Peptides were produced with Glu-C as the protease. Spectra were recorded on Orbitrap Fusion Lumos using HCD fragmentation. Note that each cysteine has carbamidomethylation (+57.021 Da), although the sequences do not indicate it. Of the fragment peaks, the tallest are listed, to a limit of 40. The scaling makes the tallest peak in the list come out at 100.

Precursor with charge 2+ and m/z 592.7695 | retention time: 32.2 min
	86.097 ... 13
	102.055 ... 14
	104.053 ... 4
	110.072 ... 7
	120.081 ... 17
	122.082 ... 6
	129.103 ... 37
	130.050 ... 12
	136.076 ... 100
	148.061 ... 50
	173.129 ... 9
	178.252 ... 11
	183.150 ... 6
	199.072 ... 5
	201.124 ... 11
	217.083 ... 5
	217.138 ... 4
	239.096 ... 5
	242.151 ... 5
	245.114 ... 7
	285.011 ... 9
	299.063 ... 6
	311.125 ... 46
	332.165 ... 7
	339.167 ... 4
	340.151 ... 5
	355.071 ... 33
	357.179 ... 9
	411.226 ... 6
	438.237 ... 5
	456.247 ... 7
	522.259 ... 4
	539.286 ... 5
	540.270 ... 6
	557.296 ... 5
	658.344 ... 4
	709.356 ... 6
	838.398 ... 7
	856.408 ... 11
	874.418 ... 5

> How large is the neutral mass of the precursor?
1183.524 Da, i.e. (m/z − 1.00728) × 2.

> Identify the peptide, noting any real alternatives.
QLDVTTSEYE
Assignment confidence: near certain, 99%

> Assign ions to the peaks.
L/I immonium 86.097, E immonium 102.055, y1-H2O 130.050, Y immonium 136.076, y1 148.061, internal VT-CO 173.129, internal SE-H2O 199.072, internal VT 201.124, internal SE 217.083, b2 242.151, y2 311.125, b3-H2O 339.167, b3-NH3 340.151, b3 357.179, b4-H2O 438.237, b4 456.247, b5-H2O 539.286, b5-NH3 540.270, b5 557.296, b6 658.344, b8-H2O 856.408, b8 874.418

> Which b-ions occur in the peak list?
b2, b3, b4, b5, b6 and b8.

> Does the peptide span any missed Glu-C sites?
No cut occurred after E8, so the count is 1.

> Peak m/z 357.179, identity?
At m/z 357.179: b3, corresponding to the first 3 residues (QLD), charge 1+.

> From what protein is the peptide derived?
60 kDa heat shock protein, mitochondrial (HSPD1, P10809), residues 377 to 386.